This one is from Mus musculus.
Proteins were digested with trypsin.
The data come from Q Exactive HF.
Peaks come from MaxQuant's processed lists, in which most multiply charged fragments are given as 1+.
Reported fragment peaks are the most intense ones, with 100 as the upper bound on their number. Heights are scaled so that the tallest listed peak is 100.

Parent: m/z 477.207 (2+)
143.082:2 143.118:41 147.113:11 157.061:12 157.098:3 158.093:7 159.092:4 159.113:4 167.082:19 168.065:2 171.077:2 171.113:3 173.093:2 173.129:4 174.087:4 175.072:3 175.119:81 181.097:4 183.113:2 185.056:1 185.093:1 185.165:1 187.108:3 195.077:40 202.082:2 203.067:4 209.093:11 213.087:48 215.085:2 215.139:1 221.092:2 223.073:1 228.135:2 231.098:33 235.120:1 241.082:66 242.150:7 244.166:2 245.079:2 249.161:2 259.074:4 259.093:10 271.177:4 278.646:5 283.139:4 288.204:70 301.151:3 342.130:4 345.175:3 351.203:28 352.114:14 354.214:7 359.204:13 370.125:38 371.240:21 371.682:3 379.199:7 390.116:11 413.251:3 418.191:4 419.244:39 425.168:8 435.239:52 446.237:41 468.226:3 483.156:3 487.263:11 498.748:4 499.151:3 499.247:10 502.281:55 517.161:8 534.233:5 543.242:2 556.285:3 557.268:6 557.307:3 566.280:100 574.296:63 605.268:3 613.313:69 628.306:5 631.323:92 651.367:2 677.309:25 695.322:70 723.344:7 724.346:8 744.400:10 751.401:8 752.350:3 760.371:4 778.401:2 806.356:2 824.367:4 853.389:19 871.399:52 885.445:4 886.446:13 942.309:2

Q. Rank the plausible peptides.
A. EEEM[Oxidation]MIR
ID confidence: 0.85
Close rivals: EEEMM[Oxidation]IR, probability 0.15
The doubt is over which residue is modified.

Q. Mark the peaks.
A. 158.093 [y1-NH3]; 175.119 [y1]; 231.098 [a2]; 241.082 [b2-H2O]; 259.093 [b2]; 271.177 [y2-NH3]; 288.204 [y2]; 370.125 [b3-H2O]; 419.244 [y3]; 502.281 [y4-CH4SO]; 517.161 [b4-H2O]; 566.280 [y4]; 631.323 [y5-CH4SO]; 677.309 [y5-H2O]; 695.322 [y5]; 760.371 [y6-CH4SO]; 806.356 [y6-H2O]; 824.367 [y6]

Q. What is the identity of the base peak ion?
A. At m/z 566.280: y4, corresponding to the last 4 residues (MMIR), charge 1+.

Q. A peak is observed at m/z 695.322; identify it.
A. For m/z 695.322, the assignment is y5: the last 5 residues (EMMIR), charge 1+.

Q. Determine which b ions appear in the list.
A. b2.

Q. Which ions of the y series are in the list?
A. y1, y2, y3, y4, y5 and y6.